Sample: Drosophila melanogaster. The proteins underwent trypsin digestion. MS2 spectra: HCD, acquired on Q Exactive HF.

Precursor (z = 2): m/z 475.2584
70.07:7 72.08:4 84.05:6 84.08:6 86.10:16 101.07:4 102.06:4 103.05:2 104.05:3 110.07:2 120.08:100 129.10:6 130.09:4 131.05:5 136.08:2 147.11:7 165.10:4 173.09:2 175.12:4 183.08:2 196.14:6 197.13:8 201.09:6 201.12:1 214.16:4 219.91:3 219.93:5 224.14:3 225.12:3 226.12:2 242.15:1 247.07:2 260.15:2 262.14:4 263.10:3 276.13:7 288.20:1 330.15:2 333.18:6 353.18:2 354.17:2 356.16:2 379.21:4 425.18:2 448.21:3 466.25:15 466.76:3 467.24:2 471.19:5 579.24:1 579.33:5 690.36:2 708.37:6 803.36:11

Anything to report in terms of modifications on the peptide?
Negative.

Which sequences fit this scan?
- QLELSGFR - very strong

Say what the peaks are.
Imm-E-H2O (84.05) | Imm-L/I (86.10) | a1+ (101.07) | Imm-E (102.06) | Imm-F (120.08) | y1+ (175.12) | int LS (201.12) | a2+ (214.16) | b2-H2O+ (224.14) | b2-NH3+ (225.12) | b2+ (242.15) | b3-H2O+ (353.18) | b3-NH3+ (354.17) | y3+ (379.21) | y4+ (466.25) | y5+ (579.33) | y6-H2O+ (690.36) | y6+ (708.37)

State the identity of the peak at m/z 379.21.
At m/z 379.21 the ion is y3+, which denotes the last 3 residues (GFR), charge 1+.

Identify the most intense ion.
m/z 120.08 represents Imm-F, namely the immonium ion of phenylalanine.